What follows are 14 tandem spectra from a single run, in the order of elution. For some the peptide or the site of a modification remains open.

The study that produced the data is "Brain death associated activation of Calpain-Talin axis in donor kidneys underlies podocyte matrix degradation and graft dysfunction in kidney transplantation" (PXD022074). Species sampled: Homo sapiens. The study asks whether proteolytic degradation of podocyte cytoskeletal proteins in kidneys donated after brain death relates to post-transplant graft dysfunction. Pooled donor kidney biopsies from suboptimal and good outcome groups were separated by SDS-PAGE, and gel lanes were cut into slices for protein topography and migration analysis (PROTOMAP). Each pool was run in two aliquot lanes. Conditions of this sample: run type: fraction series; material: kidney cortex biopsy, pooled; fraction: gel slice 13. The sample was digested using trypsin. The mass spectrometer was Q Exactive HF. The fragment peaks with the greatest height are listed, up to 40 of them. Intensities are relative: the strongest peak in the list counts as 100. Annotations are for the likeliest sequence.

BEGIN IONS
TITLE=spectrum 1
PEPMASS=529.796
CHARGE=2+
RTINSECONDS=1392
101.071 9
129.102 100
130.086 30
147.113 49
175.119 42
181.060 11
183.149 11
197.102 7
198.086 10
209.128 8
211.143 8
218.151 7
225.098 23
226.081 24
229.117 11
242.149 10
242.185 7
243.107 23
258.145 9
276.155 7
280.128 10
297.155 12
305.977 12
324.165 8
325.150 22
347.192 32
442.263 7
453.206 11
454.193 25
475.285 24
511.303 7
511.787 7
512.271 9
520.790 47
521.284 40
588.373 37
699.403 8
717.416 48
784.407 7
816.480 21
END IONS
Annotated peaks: y1 (147.113), y2 (276.155), y3 (347.192), y4 (475.285), y5 (588.373), y6 (717.416), y7 (816.480), b2 (243.107), y1-18 (129.102), y1-17 (130.086), y2-18 (258.145), y6-18 (699.403), b2-18 (225.098), b2-17 (226.081), b3-18 (324.165), b3-17 (325.150), b4-18 (453.206), b4-17 (454.193), a1 (101.071), precursor-18^2+ (520.790), precursor-17^2+ (521.284), internal VE (229.117), internal LK (242.185), internal ELKA (442.263)
Suggested sequence: QNVELKAEK, 99%
Modifications: none
Monoisotopic mass: 1057.5768 Da
Organism: Homo sapiens
Neutral mass: 1057.577 Da

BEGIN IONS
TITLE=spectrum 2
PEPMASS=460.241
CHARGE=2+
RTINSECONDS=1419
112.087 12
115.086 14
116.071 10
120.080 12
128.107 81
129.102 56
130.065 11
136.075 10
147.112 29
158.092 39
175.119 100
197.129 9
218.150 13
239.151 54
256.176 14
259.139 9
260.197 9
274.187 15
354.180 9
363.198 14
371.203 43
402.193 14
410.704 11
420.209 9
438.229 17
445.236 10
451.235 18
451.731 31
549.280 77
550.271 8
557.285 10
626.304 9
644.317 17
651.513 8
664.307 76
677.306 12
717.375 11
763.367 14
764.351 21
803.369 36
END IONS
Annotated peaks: y1 (175.119), y3 (363.198), y4 (549.280), y5 (664.307), y6^2+ (410.704), b2 (256.176), b3 (371.203), b4 (557.285), b5 (644.317), y1-17 (158.092), y2-17 (259.139), y6-17^2+ (402.193), b2-17 (239.151), b3-17 (354.180), b5-18 (626.304), precursor-18^2+ (451.235), precursor-17^2+ (451.731), imm R-17 (112.087)
Suggested sequence: VRDWSTR, 99%
Modifications: none
Monoisotopic mass: 918.4672 Da
Organism: Homo sapiens
Neutral mass: 918.467 Da

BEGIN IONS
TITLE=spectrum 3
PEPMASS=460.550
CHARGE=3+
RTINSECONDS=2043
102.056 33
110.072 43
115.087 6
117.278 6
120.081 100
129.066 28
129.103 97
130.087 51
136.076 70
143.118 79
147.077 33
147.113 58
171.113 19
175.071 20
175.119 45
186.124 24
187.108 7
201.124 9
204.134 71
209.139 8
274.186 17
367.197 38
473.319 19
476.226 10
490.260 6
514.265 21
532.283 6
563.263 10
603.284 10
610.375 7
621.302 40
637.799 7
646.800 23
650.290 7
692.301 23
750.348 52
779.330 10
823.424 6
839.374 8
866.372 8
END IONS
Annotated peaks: y1 (147.113), y2 (204.134), y3 (367.197), y4 (514.265), b2 (175.071), b6 (650.290), y1-18 (129.103), y1-17 (130.087), y2-18 (186.124), y2-17 (187.108), y11-17^2+ (637.799), a2 (147.077), internal FRGD (476.226), imm F (120.081), imm Y (136.076)
Suggested sequence: SSFRGDTNFYGK selected as M+1, 90%
Modifications: none
Monoisotopic mass: 1377.6313 Da
Neutral mass: 1378.628 Da (M+1 peak)

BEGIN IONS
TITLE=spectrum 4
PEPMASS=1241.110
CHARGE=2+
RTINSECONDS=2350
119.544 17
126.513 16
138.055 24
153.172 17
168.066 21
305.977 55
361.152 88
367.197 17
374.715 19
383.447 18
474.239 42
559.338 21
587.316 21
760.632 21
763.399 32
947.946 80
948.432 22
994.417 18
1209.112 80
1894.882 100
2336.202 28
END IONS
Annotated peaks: y18 (1894.882), y18^2+ (947.946), b3 (361.152), b4 (474.239), b5 (587.316)
Suggested sequence: NVM(+15.99)LLPVGSADDGAHSQNEKLNR, 60%
Neutral mass: 2480.205 Da

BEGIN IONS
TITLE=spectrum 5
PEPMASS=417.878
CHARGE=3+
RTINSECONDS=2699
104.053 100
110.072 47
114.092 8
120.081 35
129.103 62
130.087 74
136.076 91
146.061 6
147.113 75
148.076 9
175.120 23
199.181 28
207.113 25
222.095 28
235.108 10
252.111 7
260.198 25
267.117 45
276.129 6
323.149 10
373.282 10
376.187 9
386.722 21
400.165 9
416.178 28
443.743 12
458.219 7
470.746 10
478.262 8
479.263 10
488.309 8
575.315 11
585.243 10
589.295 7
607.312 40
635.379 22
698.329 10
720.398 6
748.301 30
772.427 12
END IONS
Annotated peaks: y1 (147.113), y2 (260.198), y3 (373.282), y4 (488.309), y5 (635.379), y6^2+ (386.722), y7^2+ (443.743), y8^2+ (479.263), y1-18 (129.103), y1-17 (130.087), y8-17^2+ (470.746), a2 (267.117), internal YA-28 (207.113), internal YA (235.108), internal NH (252.111), internal ANH (323.149), internal FDL (376.187), internal HFD (400.165), imm M (104.053), imm H (110.072), imm F (120.081), imm Y (136.076)
Suggested sequence: MYANHFDLLK, 99%
Modifications: none
Monoisotopic mass: 1250.6118 Da
Organism: Homo sapiens
Neutral mass: 1250.612 Da

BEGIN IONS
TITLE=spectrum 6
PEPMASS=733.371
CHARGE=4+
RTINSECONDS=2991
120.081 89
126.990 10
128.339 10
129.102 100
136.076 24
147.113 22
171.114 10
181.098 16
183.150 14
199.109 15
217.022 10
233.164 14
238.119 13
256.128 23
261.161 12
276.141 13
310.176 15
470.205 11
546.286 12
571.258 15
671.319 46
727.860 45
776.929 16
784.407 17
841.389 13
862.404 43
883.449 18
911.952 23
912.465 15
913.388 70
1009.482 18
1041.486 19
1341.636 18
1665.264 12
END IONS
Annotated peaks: y1 (147.113), y2 (310.176), y3 (470.205), y4 (571.258), y7 (913.388), y8 (1041.486), y11 (1341.636), y11^2+ (671.319), y12^2+ (727.860), y13^2+ (784.407), y15^2+ (883.449), y16^2+ (911.952), b8 (862.404), b9 (1009.482), y1-18 (129.102), internal PT-28 (171.114), internal PT-18 (181.098), internal PT (199.109), internal GPT-18 (238.119), internal GPT (256.128), imm F (120.081), imm Y (136.076)
Suggested sequence: VKGYENGNFVGPTIISNVKPNMTC(+57.02)YK, 99%
Modifications: carbamidomethylation on C24
Monoisotopic mass: 2929.4466 Da
Organism: Homo sapiens
Neutral mass: 2929.455 Da

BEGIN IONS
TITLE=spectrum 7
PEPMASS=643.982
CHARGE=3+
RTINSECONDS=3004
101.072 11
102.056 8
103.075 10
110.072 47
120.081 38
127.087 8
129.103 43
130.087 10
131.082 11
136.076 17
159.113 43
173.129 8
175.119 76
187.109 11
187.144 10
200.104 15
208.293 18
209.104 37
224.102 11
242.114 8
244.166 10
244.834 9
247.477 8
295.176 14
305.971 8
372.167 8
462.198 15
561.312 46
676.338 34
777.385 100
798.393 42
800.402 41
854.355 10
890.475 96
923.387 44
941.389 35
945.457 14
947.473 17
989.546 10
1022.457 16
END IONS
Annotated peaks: y1 (175.119), y4 (561.312), y5 (676.338), y6 (777.385), y7 (890.475), y8 (989.546), b2 (187.109), b8 (854.355), b9 (941.389), b9-18 (923.387), b9-18^2+ (462.198), b10-18 (1022.457), a2 (159.113), imm Q (101.072), imm E (102.056), imm H (110.072)
Suggested sequence: SVEHTDGQSVLTDSLWR, 99%
Modifications: none
Monoisotopic mass: 1928.9228 Da
Organism: Homo sapiens
Neutral mass: 1928.924 Da

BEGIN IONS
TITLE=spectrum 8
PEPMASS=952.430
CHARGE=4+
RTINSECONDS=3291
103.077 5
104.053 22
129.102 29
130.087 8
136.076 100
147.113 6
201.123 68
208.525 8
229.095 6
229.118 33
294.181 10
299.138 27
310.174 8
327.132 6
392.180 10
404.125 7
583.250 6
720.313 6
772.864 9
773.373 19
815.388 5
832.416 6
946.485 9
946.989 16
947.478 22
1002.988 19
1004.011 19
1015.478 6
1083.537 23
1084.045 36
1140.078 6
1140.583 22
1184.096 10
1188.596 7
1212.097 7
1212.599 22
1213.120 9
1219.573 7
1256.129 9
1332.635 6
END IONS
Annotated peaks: y1 (147.113), y2 (294.181), y4 (583.250), y5 (720.313), y9 (1219.573), y12^2+ (772.864), y16^2+ (1002.988), b2 (229.118), b3 (392.180), y1-18 (129.102), y1-17 (130.087), a2 (201.123), internal NN (229.095), internal YY-28 (299.138), internal YY (327.132), internal C(+57.02)GGE (404.125), imm M (104.053), imm Y (136.076)
Suggested sequence: DIYYNNMEEVC(+57.02)GGEKPYLSPDILEEKHC(+57.02)EFK, 90%
Modifications: carbamidomethylation on C11 and carbamidomethylation on C28
Monoisotopic mass: 3805.6950 Da
Organism: Homo sapiens
Neutral mass: 3805.691 Da

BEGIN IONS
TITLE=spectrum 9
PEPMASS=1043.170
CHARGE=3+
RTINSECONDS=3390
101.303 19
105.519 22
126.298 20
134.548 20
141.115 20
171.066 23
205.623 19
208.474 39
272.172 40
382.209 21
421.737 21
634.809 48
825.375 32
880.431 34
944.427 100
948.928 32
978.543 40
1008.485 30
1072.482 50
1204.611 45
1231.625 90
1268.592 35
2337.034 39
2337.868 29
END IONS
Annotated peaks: y2 (272.172), y8 (944.427), y9 (1072.482), y11 (1268.592), y11^2+ (634.809), y17^2+ (948.928), b11 (1231.625), y8-64 (880.431), y9-64 (1008.485), y11-64 (1204.611), internal PVQG (382.209)
Suggested sequence: AKLTEQVFNEAPGISC(+57.02)NPVQGAM(+15.99)YSFPR, 60%
Neutral mass: 3126.488 Da

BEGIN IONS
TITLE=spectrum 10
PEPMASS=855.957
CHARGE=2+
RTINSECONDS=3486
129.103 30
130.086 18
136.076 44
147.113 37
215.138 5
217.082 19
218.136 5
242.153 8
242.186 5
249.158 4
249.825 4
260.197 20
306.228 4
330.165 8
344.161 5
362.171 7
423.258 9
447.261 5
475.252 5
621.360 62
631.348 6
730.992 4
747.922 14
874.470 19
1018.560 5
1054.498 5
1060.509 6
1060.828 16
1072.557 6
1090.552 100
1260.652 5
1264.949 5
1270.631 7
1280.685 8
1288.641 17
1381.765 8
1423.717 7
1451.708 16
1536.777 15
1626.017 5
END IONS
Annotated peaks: y1 (147.113), y2 (260.197), y3 (423.258), y5 (621.360), y11 (1280.685), y12 (1381.765), y13^2+ (747.922), b2 (217.082), b3 (330.165), b10 (1090.552), b12 (1288.641), b13 (1451.708), y1-18 (129.103), y1-17 (130.086), y2-18 (242.186), b10-18 (1072.557), b12-18 (1270.631), a12 (1260.652), a13 (1423.717), internal LT (215.138), internal PTY-18 (344.161), internal PTY (362.171), internal PTYL (475.252), imm Y (136.076)
Suggested sequence: TDLTGAFRLDPTYLK, 99%
Modifications: none
Monoisotopic mass: 1709.8988 Da
Organism: Homo sapiens
Neutral mass: 1709.899 Da

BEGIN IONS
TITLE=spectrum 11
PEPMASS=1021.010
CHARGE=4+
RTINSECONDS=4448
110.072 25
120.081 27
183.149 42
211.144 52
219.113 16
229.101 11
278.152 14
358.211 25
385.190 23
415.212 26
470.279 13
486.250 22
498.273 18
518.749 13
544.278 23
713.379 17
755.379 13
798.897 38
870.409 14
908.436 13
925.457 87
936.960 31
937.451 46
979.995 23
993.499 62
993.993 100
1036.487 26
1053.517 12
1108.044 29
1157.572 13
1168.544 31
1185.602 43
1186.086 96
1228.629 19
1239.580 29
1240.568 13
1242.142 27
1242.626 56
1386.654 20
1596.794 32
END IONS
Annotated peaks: y2 (278.152), y3 (415.212), y4 (486.250), y6 (713.379), y8 (925.457), y9 (1053.517), y10 (1168.544), y11 (1239.580), y12 (1386.654), y14 (1596.794), y14^2+ (798.897), b2 (219.113), b8 (755.379), b18^2+ (936.960), b19^2+ (993.499), y9-17 (1036.487), y9-17^2+ (518.749), internal IP-28 (183.149), internal IP (211.144), internal PLF (358.211), internal PLFAD (544.278), imm H (110.072), imm F (120.081), b19^2+ M+1 (993.993)
Suggested sequence: AFITHGGANGIYEAIYHGIPM(+15.99)VGVPLFADQPDNIAHMK, 90%
Modifications: oxidation on M21
Monoisotopic mass: 4080.0026 Da
Organism: Homo sapiens
Neutral mass: 4080.011 Da

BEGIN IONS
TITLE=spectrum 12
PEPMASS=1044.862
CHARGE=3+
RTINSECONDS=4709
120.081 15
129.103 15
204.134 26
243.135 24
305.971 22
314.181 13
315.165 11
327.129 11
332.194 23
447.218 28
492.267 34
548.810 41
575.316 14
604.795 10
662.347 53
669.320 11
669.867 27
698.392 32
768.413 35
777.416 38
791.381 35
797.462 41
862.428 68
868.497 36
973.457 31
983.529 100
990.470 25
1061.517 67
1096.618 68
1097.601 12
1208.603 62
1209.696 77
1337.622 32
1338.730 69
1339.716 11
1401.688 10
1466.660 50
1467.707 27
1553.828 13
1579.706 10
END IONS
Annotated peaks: y2 (204.134), y3 (332.194), y4 (447.218), y5 (575.316), y6 (662.347), y7 (791.381), y8 (862.428), y9 (990.470), y10 (1061.517), y11 (1208.603), y11^2+ (604.795), y12 (1337.622), y12^2+ (669.320), y13 (1466.660), b6 (698.392), b7 (797.462), b8 (868.497), b9 (983.529), b9^2+ (492.267), b10 (1096.618), b10^2+ (548.810), b11 (1209.696), b12 (1338.730), b12^2+ (669.867), b14 (1553.828), b14^2+ (777.416), y1-18 (129.103), y3-18 (314.181), y3-17 (315.165), y9-17 (973.457), b14-18^2+ (768.413), internal LE (243.135), imm F (120.081)
Suggested sequence: SRVLNQVADLLEQSLEEFAQAESKDQGK, 99%
Modifications: none
Monoisotopic mass: 3131.5735 Da
Organism: Homo sapiens
Neutral mass: 3131.564 Da

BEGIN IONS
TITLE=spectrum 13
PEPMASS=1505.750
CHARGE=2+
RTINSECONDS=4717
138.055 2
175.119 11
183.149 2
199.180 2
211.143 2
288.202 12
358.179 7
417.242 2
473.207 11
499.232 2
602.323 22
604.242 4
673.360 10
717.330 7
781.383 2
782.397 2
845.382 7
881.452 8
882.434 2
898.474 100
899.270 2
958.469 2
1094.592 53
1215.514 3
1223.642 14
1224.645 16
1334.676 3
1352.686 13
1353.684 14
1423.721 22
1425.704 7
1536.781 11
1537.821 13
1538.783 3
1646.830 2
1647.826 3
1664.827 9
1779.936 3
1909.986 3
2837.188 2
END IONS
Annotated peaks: y1 (175.119), y2 (288.202), y3 (417.242), y5 (602.323), y6 (673.360), y8 (898.474), y10 (1094.592), y11 (1223.642), y12 (1352.686), y13 (1423.721), y14 (1536.781), y8-17 (881.452), y12-18 (1334.676), y15-18 (1646.830), y15-17 (1647.826), a2 (199.180), internal PL-28 (183.149), internal PL (211.143), internal PLM(+15.99) (358.179), internal PLM(+15.99)D (473.207), internal PLM(+15.99)DM (604.242), internal PLM(+15.99)DML (717.330), y11 M+1 (1224.645), y12 M+1 (1353.684)
Suggested sequence: LLGSDGSPLM(+15.99)DMLQLAEEPVPQAGQELR, 50%; alternatively LLGSDGSPLMDM(+15.99)LQLAEEPVPQAGQELR, 40%
Organism: Homo sapiens
Neutral mass: 3009.485 Da

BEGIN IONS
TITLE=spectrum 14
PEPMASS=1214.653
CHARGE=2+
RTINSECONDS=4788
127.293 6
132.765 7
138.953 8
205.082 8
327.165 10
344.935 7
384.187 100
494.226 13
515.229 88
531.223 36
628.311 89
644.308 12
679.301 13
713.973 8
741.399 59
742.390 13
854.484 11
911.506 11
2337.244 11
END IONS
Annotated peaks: y4 (494.226), y6 (679.301), b4 (327.165), b5 (384.187), b6 (515.229), b7 (628.311), b8 (741.399), b9 (854.484), b10 (911.506)
Suggested sequence: (+42.01)-AAAAGMLLLGLLQAGGSVLGQAM(+15.99)EK, 90%
Modifications: acetylation on the N-terminus and oxidation on M23
Monoisotopic mass: 2427.2866 Da
Organism: Homo sapiens
Neutral mass: 2427.291 Da